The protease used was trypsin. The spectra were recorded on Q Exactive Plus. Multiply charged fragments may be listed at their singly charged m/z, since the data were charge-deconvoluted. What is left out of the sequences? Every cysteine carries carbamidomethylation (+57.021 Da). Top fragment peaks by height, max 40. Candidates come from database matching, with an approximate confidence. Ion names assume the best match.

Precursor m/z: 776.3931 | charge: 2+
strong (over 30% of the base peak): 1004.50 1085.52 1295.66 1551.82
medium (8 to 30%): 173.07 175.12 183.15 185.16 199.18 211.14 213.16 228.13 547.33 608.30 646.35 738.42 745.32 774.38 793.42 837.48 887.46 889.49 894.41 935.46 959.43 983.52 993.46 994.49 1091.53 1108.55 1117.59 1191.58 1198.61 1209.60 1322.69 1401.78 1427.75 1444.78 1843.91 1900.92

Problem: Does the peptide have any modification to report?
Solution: No reportable modification.

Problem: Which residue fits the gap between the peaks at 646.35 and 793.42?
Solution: The residue matching the gap of 147.07 is phenylalanine (F), residue mass 147.07.

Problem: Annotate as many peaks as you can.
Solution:
175.12	y1
646.35	y6
793.42	y7
1085.52	y9
1198.61	y10
1295.66	y11
993.46	b9

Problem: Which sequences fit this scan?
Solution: AGQPIYEFSAALER
Confidence in the match: 0.99